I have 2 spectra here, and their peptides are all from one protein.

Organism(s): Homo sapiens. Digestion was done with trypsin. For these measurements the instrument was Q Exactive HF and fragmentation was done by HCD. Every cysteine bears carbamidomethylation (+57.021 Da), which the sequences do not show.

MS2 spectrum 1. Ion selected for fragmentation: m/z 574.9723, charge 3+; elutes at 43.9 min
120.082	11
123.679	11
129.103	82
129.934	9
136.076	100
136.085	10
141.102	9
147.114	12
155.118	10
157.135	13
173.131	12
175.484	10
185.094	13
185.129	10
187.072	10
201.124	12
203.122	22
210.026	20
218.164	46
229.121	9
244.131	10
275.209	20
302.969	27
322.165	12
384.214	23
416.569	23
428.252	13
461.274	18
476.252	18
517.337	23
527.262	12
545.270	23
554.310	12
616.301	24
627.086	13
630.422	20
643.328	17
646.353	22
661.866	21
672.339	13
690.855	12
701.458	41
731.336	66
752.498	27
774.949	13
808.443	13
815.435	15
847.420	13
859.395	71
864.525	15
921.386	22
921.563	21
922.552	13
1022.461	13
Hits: {"RESATADAGYAILEKK": "99%"}
Peak labels: 129.103 y1-H2O, 136.076 Y immonium, 147.114 y1, 157.135 internal AI-CO, 185.129 internal AI, 187.072 internal AD, 244.131 internal ATA, 275.209 y2, 461.274 y8²⁺, 517.337 y4, 527.262 b5-H2O, 545.270 b5, 554.310 y10²⁺, 616.301 b6, 630.422 y5, 701.458 y6, 731.336 b7, 859.395 b9, 864.525 y7, 1022.461 b10

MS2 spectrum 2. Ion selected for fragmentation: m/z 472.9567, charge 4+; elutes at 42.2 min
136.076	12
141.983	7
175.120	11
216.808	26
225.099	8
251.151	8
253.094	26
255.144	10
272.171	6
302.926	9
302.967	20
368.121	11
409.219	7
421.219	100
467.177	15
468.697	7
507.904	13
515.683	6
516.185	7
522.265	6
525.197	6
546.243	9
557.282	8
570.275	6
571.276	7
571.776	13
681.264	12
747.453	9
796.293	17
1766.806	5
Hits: {"DHDYRDMDYRSYPR": "99%"}
Peak labels: 136.076 Y immonium, 175.120 y1, 225.099 a2, 253.094 b2, 255.144 y2-NH3, 272.171 y2, 368.121 b3, 421.219 y6²⁺, 467.177 b7²⁺, 468.697 precursor-NH3⁴⁺, 507.904 y11³⁺, 515.683 b8-H2O²⁺, 516.185 b8-NH3²⁺, 522.265 y4, 546.243 y12³⁺

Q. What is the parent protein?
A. RNA-binding protein 10 (RBM10, P98175).

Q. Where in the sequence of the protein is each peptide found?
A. DHDYRDMDYRSYPR (33-46), RESATADAGYAILEKK (685-700).

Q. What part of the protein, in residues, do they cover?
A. The peptides cover 30 of the 930 residues, i.e. 3%.